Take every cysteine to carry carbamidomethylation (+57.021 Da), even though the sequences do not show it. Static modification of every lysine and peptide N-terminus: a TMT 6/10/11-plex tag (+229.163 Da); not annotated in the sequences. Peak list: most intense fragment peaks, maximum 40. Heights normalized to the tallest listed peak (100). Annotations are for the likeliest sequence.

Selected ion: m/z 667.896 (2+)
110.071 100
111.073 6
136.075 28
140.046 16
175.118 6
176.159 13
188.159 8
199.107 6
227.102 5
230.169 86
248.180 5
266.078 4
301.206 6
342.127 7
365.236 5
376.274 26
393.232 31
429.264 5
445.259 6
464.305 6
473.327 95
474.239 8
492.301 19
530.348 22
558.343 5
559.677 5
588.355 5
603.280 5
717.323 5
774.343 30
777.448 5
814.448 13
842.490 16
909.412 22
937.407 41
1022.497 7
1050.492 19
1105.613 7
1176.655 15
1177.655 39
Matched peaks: y1 +K at 376.274, b1 +A at 301.206, b2 +Q at 429.264, y6-NH3++ at 445.259, intact tag at 230.169
Possible sequences:
* AQGLQTMK (confidence 0.60)
* YVPNTPGK isolated at M+1 (confidence 0.05)
Measured neutral mass: 1333.777 Da

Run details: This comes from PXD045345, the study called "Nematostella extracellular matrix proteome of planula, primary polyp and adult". Sample organism: Nematostella vectensis. Conditions of this sample: material: decellularized mesoglea (extracellular matrix). Digest: trypsin. Measured on Q Exactive.